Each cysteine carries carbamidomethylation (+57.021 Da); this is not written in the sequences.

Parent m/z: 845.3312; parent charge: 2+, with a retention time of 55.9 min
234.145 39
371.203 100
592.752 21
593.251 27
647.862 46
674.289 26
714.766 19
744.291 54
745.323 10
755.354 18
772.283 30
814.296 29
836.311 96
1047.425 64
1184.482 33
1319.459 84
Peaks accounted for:
ion	m/z
y2 +SK	234.145
y3 +H	371.203
y6 +GMD	674.289
y7 +A	745.323
y10 +GNM	1047.425
y11 +H	1184.482
y11++	592.752
y14++ +GMD	744.291
b8	814.296
b13	1319.459
b15++ +HS	772.283
y11++ isotope	593.251
Proposed peptide: MAGMDHGNMAGMDHSK
Probability correct: 99%
Modified residues: none
Elemental formula: C65H104N22O23S4
Mass error: -2.9 ppm
Backbone bonds with an ion: 9 of 15
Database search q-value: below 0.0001
Species: Pseudomonas putida
Neutral mass: 1688.648 Da

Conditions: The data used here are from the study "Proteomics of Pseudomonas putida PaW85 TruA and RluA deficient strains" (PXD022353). Taxonomy: Pseudomonas putida KT2440. Cleavage enzyme: trypsin. Analysis was carried out on LTQ Orbitrap XL.